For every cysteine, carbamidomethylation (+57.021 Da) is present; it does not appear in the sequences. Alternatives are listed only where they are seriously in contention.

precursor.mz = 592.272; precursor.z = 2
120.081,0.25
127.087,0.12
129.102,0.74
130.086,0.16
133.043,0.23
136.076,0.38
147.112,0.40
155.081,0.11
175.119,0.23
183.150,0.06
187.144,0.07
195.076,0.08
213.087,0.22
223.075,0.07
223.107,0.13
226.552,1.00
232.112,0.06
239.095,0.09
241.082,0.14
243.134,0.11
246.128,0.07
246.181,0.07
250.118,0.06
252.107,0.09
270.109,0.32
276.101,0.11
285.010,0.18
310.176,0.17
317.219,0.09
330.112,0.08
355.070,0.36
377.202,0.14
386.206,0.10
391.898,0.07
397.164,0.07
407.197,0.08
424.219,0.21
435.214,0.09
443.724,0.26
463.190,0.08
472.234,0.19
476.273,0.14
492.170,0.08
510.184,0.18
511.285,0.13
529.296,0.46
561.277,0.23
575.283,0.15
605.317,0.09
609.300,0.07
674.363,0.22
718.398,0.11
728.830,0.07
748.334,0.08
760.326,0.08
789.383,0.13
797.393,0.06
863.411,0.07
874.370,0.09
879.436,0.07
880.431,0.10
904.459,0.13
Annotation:
y1-H2O 129.102
y1-NH3 130.086
imm(Y) 136.076
y1 147.112
a2 213.087
b2 241.082
a3 270.109
y2 310.176
y3-NH3 407.197
y3 424.219
y7-NH3^2 435.214
y7^2 443.724
y8^2 472.234
b5-H2O 492.170
b5 510.184
y4 561.277
y5 674.363
b7 760.326
y6 789.383
b8 874.370
Candidate: (pyro)-QEGPDLHNYK
Probability: 0.99
Not ruled out: none
Monoisotopic mass: 1182.5306 Da; Intensity explained: 43%; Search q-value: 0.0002; Source protein: Phospho-N-acetylmuramoyl-pentapeptide-transferase (mraY, H9UAV6); Taxon: Fervidobacterium pennivorans; Observed mass: 1182.529 Da; Residues the ladder does not order: Q1-E2
Further peaks fit a co-eluting peptide: M(ox)KFQGTCGEIEVTEK (3+, m/z 591.61): y3 377.202, y4 476.273, y5 605.317, y6 718.398, y8 904.459

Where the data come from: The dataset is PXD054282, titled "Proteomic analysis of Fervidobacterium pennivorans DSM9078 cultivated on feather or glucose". Origin (species): Fervidobacterium pennivorans DSM 9078. Sample details: strain: DSM 9078; genome: CP003260. Proteolysis: trypsin. Mass spectrometer: Orbitrap Exploris 480.